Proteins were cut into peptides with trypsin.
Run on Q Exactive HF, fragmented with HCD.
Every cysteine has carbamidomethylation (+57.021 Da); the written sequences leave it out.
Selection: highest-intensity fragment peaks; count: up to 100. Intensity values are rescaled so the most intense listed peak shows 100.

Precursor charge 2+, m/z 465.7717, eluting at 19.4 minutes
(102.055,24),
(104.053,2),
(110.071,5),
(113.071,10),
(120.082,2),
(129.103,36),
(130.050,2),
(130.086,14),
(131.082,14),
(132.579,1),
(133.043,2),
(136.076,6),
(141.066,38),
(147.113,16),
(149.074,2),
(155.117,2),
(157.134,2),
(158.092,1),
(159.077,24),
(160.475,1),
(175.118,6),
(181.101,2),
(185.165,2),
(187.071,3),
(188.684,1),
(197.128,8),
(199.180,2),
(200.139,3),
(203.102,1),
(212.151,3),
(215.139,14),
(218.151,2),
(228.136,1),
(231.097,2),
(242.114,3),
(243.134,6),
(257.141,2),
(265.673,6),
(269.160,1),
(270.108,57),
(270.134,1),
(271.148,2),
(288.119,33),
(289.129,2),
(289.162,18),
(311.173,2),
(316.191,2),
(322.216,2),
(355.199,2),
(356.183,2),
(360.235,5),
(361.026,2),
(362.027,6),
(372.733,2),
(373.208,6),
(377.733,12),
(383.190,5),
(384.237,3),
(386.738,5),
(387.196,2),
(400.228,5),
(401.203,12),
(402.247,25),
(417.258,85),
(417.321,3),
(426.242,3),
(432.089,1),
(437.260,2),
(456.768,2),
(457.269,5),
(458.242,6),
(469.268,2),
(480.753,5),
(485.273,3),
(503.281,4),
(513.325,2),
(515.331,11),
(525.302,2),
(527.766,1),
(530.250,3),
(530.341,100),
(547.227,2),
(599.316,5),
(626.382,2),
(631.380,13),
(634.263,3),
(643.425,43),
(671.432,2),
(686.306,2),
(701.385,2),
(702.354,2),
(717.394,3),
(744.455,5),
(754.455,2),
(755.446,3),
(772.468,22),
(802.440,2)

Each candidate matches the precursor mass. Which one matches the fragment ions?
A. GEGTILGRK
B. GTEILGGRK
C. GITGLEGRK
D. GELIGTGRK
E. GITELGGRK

Selected: B, GTEILGGRK. The b and y ion matches total 5 for A, 13 for B, 3 for C, 6 for D and 7 for E.

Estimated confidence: 0.99
Peak annotations:
y1: 147.113
y3: 360.235
y4: 417.258
y5: 530.341
y5++: 265.673
y6: 643.425
y6++: 322.216
y7: 772.468
y7++: 386.738
y8++: 437.260
b2: 159.077
b3: 288.119
b4: 401.203
y1-H2O: 129.103
y1-NH3: 130.086
y4-NH3: 400.228
y7-H2O: 754.455
y7-NH3: 755.446
y7-H2O++: 377.733
b2-H2O: 141.066
b3-H2O: 270.108
b4-H2O: 383.190
a2: 131.082
a4: 373.208
precursor-H2O++: 456.768
int. TE-CO: 203.102
int. EI-CO: 215.139
int. LGG: 228.136
int. TE: 231.097
int. EI: 243.134
int. LGGR: 384.237
int. TEIL: 457.269
E immonium: 102.055